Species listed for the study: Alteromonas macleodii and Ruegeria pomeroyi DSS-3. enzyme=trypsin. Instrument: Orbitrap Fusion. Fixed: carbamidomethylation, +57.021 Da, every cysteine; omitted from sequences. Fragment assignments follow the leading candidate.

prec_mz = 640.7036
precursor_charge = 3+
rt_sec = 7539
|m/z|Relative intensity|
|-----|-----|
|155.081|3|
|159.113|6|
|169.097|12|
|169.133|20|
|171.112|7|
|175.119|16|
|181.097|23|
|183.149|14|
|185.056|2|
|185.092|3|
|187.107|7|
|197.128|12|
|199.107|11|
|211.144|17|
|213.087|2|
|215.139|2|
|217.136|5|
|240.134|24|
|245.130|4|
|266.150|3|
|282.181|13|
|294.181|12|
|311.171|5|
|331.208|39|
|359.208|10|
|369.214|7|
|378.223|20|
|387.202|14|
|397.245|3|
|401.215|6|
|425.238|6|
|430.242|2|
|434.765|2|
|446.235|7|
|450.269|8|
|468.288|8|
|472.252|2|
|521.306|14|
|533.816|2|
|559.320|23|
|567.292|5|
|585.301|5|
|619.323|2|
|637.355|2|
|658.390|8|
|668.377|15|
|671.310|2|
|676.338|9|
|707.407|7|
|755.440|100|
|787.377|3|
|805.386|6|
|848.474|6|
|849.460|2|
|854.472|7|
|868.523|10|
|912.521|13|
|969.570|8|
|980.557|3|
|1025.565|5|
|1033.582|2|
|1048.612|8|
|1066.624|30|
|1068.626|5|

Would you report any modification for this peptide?
The answer is no.

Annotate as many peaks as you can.
y1 +R = 175.12 | y3 +GV = 331.21 | y4 +D = 446.24 | y5 +I = 559.32 | y6 +V = 658.39 | y7 +P = 755.44 | y7²⁺ = 378.22 | y8 +L = 868.52 | y8²⁺ = 434.77 | y9 +T = 969.57 | y10 +P = 1066.62 | y10²⁺ = 533.82 | b2 +VS = 187.11 | b4 +PL = 397.25 | b8 = 707.41 | b9 +F = 854.47 | y10-H2O = 1048.61 | b2-H2O = 169.10 | b3-H2O = 266.15 | b5-H2O = 450.27 | a2 = 159.11 | internal-PV-CO = 169.13 | internal-PT-CO = 171.11 | internal-PT-H2O = 181.10 | internal-PL-CO = 183.15 | internal-SP = 185.09 | internal-PV = 197.13 | internal-PT = 199.11 | internal-PL = 211.14 | internal-TL = 215.14 | internal-APA = 240.13 | internal-FP = 245.13 | internal-PLA = 282.18 | internal-APAA = 311.17 | internal-SPLA = 369.21 | internal-PAAF = 387.20 | internal-PVID = 425.24 | internal-PLAPAA = 521.31 | internal-PAAFPT = 585.30

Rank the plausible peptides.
{"VSPLAPAAFPTLPVIDGVR": 0.99}

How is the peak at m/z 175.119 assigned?
At m/z 175.119 the ion is y1, which denotes the last residue (R), charge 1+.